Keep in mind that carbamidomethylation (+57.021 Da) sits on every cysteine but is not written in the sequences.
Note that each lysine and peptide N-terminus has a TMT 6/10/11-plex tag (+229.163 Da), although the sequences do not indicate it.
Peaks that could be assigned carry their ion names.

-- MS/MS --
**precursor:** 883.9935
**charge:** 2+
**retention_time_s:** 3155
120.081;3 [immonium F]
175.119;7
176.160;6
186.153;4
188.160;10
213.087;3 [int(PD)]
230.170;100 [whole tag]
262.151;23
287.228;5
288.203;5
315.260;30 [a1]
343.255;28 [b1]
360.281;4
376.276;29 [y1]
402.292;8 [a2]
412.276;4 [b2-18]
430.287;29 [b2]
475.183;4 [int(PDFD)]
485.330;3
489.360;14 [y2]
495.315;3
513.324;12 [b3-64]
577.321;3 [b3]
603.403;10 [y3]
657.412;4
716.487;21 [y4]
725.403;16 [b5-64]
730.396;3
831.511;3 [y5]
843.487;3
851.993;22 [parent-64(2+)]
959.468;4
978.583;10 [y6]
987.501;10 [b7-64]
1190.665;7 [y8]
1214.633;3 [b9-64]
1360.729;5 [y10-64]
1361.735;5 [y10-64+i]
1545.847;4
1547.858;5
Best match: ISM[Oxidation]PDFDLNLK, very strong
Mods: oxidation on M3
Formula: C74[13C]8H133N15[15N]2O23S
Calculated mass: 1765.9690 Da
Precursor error: +1.9 ppm
Share of listed intensity explained: 80%
Cleavages seen: 9 of 10
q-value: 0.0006
Organism: Mus musculus
Order taken from the database: P4-D5

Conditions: The sample was sourced from Mus musculus. The sample: strain: C57BL/6 background; material: tibialis anterior muscle; health: mixed: healthy and Duchenne muscular dystrophy models; time: 80 weeks of age; multiplexed genotypes: wild type, mdx, mdx52 (3 mice each); fraction: IEF fraction 32. For digestion, trypsin was used. Which instrument and fragmentation? Q Exactive and HCD.